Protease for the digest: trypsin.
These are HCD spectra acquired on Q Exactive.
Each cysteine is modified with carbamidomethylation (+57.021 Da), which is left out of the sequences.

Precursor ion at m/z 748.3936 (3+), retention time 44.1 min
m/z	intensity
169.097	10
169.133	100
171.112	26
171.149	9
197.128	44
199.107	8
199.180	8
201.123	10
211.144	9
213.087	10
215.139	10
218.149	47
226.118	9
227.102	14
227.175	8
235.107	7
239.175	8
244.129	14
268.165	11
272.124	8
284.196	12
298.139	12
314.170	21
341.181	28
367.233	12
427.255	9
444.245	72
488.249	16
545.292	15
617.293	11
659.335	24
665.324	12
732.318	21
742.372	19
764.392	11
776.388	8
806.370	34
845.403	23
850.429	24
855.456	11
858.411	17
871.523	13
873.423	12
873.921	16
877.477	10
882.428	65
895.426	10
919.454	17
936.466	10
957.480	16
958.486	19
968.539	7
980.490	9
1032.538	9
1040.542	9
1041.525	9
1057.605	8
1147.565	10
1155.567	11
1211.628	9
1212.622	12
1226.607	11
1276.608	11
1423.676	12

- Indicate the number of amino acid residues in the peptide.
  Its length is 20 residues.

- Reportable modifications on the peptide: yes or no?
  Yes. Mods: oxidation on M14.

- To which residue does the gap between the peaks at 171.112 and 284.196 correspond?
  That is a gap of 113.084, so it matches leucine or isoleucine (L/I) (residue mass 113.084).

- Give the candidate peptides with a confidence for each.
  LGLPVPDKFEDLLM(ox)NTPEAK
Reliability: 99%

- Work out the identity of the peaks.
  b2+ = 171.112, y2-NH3+ = 201.123, y2+ = 218.149, int(GLP) = 268.165, b3+ = 284.196, int(PEA) = 298.139, int(PDK) = 341.181, int(GLPV) = 367.233, y4+ = 444.245, int(PDKF) = 488.249, y5+ = 545.292, int(PDKFE) = 617.293, y6+ = 659.335, int(PDKFED) = 732.318, y7-CH4SO+ = 742.372, y13++ = 776.388, y7+ = 806.370, y15-CH4SO++ = 850.429, y8-CH4SO+ = 855.456, y15-H2O++ = 873.423, y15-NH3++ = 873.921, y15++ = 882.428, y8+ = 919.454, y9-CH4SO+ = 968.539, y17++ = 980.490, y9+ = 1032.538, y10+ = 1147.565, b11+ = 1211.628, b11+ 13C = 1212.622, y11+ = 1276.608, y12+ = 1423.676

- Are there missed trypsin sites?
  Missed cleavages: 1; C-terminal to K8.

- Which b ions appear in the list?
  b2, b3 and b11.

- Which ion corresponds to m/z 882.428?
  The peak at m/z 882.428 comes from y15++, that is, the last 15 residues (PDKFEDLLMNTPEAK), charge 2+.